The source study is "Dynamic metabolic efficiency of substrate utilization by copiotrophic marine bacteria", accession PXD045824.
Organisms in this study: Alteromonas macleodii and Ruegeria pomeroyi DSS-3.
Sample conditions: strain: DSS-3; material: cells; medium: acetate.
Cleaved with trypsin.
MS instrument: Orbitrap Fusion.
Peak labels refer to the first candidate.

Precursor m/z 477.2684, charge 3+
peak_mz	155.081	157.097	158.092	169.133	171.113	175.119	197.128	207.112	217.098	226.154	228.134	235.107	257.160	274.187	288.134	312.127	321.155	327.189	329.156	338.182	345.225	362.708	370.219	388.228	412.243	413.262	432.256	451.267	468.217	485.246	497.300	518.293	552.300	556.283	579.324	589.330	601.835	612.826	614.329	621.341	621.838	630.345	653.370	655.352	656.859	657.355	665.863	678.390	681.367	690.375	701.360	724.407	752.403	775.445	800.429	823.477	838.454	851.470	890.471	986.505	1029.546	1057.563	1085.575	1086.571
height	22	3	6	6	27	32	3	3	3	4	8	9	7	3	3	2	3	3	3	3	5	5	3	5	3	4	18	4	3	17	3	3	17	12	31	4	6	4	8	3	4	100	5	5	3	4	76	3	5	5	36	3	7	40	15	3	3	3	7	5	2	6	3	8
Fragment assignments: 630.345 is y12++; 665.863 is y13++; 775.445 is y7; 175.119 is y1; 579.324 is y5; 171.113 is b2; 432.256 is y4; 552.300 is y10++; 235.107 is internal-FS; 228.134 is b3; 1086.571 is y10-NH3; 752.403 is b8; 257.160 is y2-NH3; 890.471 is y8; 169.133 is internal-PV-CO; 158.092 is y1-NH3; 601.835 is y11++; 345.225 is y3; 655.352 is b7; 388.228 is y7++; 657.355 is y13-NH3++; 621.838 is y12-NH3++; 370.219 is internal-GVGR; 851.470 is b9; 823.477 is a9; 197.128 is internal-PV; 678.390 is y6; 621.341 is y12-H2O++; 329.156 is internal-GRD; 656.859 is y13-H2O++; 274.187 is y2; 1085.575 is b11; 157.097 is internal-GV; 207.112 is internal-FS-CO; 217.098 is internal-FS-H2O; 724.407 is a8; 1029.546 is y9-NH3
Proposed peptide: VAGVGRDPVFSAVR
Match confidence: 99%
Modifications: none
Monoisotopic mass: 1428.7837 Da
Error: -0.3 ppm
Matched intensity: 71%
Bonds covered: 12 of 13
Protein match: Acetate kinase (ackA, Q5LWR6)
Taxon: Ruegeria pomeroyi
Precursor neutral mass: 1428.783 Da
Residues whose order the peaks leave open: G5-R6